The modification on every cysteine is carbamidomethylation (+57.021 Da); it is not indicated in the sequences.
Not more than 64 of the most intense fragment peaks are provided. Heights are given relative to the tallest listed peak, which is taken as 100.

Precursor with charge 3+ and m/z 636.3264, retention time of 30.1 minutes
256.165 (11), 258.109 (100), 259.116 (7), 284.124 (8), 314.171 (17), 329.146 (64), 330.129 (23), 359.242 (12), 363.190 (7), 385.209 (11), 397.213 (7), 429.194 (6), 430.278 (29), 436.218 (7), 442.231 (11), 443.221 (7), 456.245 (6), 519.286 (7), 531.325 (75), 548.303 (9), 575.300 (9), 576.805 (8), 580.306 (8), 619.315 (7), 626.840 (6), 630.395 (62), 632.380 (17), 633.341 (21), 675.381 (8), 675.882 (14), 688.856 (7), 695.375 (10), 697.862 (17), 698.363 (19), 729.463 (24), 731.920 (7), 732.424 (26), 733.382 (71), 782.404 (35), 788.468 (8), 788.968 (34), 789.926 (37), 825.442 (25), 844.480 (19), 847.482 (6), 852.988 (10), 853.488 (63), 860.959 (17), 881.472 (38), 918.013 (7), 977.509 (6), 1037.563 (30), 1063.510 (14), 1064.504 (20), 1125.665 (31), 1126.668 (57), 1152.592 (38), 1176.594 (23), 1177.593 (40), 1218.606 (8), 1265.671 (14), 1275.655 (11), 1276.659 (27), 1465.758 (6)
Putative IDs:
1. DAAAIAEIDGVVSFGKDTK, good, 90%
PTMs: none; Calculated monoisotopic mass: 1905.9684 Da; Bonds covered: 13 of 18; Species: Myxococcus xanthus; Observed mass: 1905.957 Da
Fragment annotation: 258.109 -> b3 | 733.382 -> y14++ | 329.146 -> b4 | 1152.592 -> y11 | 881.472 -> y8 | 789.926 -> y15++ | 782.404 -> y7 | 1037.563 -> y10 | 825.442 -> y16++ | 633.341 -> y12++ | 698.363 -> y13++ iso1 | 697.862 -> y13++ | 860.959 -> y17++ | 314.171 -> int IAE | 1265.671 -> y12 | 256.165 -> int AAI | 385.209 -> int AIAE | 442.231 -> b5 | 695.375 -> y6 | 548.303 -> y5 | 576.805 -> y11++ | 363.190 -> y3 | 519.286 -> y10++ | 688.856 -> y13-H2O++ | 1465.758 -> y14

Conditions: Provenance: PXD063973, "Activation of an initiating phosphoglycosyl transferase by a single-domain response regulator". Organism of origin: Myxococcus xanthus DK 1622. Experimental condition: strain: DK1622 background; material: cells. Cleaved with trypsin. Measured on Orbitrap Exploris 480 (HCD).